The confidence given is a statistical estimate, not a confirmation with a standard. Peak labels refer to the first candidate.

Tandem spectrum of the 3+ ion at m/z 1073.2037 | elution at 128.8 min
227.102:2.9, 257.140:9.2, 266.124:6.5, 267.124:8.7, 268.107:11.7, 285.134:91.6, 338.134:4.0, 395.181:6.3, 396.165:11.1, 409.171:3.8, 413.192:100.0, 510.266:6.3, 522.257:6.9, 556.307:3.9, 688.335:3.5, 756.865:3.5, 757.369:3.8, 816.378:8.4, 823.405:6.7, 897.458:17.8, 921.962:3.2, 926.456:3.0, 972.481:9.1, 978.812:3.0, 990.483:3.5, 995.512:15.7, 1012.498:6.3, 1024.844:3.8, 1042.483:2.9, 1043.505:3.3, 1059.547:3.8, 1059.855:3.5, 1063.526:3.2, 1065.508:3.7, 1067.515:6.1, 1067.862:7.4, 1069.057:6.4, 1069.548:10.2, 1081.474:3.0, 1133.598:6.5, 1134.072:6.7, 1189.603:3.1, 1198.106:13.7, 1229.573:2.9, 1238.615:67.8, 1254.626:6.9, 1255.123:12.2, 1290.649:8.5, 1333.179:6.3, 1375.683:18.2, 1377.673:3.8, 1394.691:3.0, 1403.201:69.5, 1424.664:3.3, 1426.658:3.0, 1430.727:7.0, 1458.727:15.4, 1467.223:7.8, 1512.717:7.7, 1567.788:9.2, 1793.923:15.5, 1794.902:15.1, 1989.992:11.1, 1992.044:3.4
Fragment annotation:
227.102: int. PE
257.140: a2+
266.124: int. HQ
267.124: b2-H2O+
285.134: b2+
395.181: b3-H2O+
396.165: b3-NH3+
413.192: b3+
510.266: y4+
688.335: y11++
756.865: y12++
757.369: y12++ M+1
823.405: b7+
897.458: y15++
921.962: b16++
990.483: b17++
995.512: y17++
1042.483: y8+
1067.515: parent-NH3+++
1069.057: y18++
1081.474: b9+
1189.603: y20-NH3++
1198.106: y20++
1238.615: y10+
1254.626: y21++
1255.123: y21++ M+1
1375.683: y11+
1394.691: y24-NH3++
1403.201: y24++
1424.664: b12+
1458.727: y25-NH3++
1467.223: y25++
1512.717: y12+
1793.923: y15+
1989.992: y17+
Sequences that fit:
- FHQPEAIEEFPVPALHHPVFQQESFTR [90%]
Calculated mass: 3216.5781 Da; Precursor mass error: +3.5 ppm; Share of listed intensity explained: 77%; Neutral mass: 3216.589 Da; Order not shown by the fragments: F1-H2, P4-A6, P11-V12, P13-L15, P18-V19, F20-E23, S24-R27

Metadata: Sampled organism(s): Homo sapiens. Experimental condition: strain: LoVo. The experiment used HCD for fragmentation.